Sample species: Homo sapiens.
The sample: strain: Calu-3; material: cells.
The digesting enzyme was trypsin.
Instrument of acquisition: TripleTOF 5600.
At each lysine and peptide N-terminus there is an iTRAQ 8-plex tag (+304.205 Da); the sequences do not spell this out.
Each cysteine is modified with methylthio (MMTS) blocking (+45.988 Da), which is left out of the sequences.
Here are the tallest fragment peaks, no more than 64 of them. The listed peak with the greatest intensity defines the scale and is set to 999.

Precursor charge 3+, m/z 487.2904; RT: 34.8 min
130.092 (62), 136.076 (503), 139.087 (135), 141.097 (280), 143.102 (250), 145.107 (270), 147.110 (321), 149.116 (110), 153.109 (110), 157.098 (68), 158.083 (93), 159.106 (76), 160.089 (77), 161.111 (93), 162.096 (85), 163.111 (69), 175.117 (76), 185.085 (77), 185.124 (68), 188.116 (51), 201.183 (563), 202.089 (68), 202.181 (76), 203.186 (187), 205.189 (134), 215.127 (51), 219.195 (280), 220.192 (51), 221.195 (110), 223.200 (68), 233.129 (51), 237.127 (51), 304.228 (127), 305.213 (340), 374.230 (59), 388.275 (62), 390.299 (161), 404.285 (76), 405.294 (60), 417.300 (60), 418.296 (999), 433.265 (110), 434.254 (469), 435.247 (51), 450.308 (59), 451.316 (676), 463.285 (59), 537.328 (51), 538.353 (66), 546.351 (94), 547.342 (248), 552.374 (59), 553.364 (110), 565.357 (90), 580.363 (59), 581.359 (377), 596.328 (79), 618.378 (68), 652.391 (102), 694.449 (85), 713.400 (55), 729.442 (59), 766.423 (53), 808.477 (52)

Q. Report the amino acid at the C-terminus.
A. K, lysine.

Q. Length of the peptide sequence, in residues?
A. Its length is 7 residues.

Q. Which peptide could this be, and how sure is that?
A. LYLNSNK
Confidence in the match: fairly high

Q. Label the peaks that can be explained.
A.
  136.076 immonium Y
  305.213 cleaved tag
  390.299 a1
  418.296 b1
  451.316 y1
  553.364 a2
  565.357 y2
  581.359 b2
  652.391 y3
  694.449 b3
  766.423 y4
  808.477 b4

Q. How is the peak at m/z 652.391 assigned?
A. The signal at m/z 652.391 corresponds to y3, namely the last 3 residues (SNK), charge 1+.

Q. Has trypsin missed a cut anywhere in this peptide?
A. The peptide contains none.